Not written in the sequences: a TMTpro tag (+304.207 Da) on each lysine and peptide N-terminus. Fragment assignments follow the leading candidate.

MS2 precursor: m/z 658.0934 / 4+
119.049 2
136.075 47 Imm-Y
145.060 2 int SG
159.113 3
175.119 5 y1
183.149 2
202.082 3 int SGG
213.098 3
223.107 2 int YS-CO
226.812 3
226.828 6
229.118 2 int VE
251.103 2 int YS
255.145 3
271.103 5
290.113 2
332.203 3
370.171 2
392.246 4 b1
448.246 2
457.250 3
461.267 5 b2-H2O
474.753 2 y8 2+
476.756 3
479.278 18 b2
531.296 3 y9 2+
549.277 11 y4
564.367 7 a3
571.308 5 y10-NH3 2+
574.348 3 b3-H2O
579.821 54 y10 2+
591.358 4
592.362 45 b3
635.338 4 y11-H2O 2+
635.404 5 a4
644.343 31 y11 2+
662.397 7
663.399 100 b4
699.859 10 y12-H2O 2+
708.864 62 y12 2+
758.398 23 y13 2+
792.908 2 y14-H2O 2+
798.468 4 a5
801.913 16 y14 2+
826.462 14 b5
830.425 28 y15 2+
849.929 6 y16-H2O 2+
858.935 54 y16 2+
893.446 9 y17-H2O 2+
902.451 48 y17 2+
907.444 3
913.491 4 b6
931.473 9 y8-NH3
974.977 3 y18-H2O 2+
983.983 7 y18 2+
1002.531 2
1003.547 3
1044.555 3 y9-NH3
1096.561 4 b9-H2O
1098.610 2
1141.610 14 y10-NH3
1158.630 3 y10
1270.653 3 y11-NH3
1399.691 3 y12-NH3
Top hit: SSLAYSGGSVEEPLSGVRPNYR
Certainty: 99%
PTMs: only the fixed ones | Matched intensity: 92% | Protein match: Uncharacterized protein (Bd3000, Q6MIZ4) | Location: 76-97 | Organism: Bdellovibrio bacteriovorus | Order not fixed by the main ion series: S15-R18, P19-Y21

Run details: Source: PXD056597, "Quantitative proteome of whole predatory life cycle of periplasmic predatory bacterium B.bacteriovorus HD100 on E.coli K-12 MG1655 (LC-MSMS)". Sample from Bdellovibrio bacteriovorus HD100. Conditions of this sample: strain: HD100 and K-12 MG1655; material: cell pellet; genotype: wild type; medium: Ca/HEPES buffer. Peptides were produced with trypsin as the protease. Mass spectrometer used: Orbitrap Fusion Lumos.